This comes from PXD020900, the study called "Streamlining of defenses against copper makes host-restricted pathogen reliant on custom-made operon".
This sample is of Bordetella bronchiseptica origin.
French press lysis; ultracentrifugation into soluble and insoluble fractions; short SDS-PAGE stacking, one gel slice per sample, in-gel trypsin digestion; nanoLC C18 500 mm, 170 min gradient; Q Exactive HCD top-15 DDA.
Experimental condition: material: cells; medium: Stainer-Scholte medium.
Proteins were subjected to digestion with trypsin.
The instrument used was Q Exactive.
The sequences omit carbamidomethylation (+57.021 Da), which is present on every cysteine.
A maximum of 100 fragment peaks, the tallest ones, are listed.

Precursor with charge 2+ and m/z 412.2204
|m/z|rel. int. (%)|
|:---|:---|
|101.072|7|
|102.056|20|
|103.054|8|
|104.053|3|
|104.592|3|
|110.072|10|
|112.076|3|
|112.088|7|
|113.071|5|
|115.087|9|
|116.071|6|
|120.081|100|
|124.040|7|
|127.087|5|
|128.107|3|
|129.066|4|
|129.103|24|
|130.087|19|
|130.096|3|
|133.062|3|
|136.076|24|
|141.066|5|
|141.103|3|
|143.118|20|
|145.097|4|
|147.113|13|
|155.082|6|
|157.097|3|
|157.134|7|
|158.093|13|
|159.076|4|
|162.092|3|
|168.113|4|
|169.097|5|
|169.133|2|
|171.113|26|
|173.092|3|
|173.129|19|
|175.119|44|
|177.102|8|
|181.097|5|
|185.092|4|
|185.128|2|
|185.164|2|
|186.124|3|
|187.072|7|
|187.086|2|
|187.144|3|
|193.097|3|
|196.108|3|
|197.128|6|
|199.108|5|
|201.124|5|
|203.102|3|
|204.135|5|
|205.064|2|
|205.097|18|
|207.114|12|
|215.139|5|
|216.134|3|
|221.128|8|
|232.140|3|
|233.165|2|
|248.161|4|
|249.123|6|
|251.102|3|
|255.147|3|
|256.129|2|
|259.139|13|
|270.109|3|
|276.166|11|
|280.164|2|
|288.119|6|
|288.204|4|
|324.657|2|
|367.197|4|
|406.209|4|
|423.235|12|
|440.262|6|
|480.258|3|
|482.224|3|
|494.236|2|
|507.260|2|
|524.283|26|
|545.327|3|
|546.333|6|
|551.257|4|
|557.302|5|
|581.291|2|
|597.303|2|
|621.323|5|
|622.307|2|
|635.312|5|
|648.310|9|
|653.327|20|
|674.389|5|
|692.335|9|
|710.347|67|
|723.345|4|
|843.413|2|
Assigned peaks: 175.12 = y1 +R, 276.17 = y2 +T, 423.24 = y3 +F, 524.28 = y4 +T, 653.33 = y5 +E, 710.35 = y6 +G, 171.11 = b2 +LG, 158.09 = y1-NH3, 259.14 = y2-NH3, 406.21 = y3-NH3, 507.26 = y4-NH3, 635.31 = y5-H2O, 692.34 = y6-H2O, 143.12 = a2, 159.08 = int(GE-CO), 187.07 = int(GE), 221.13 = int(TF-CO), 249.12 = int(TF), 270.11 = int(GET-H2O), 288.12 = int(GET), 102.06 = immonium E, 112.09 = immonium R-NH3, 120.08 = immonium F
Proposed peptide: LGETFTR
Certainty: 99%
Mods: none | Monoisotopic mass: 822.4236 Da | Error: +3.3 ppm | Matched intensity: 51% | Backbone bonds with an ion: 6 of 6 | Protein match: Pyruvate kinase (pyk, A0ABR4RAY0) | Neutral mass: 822.426 Da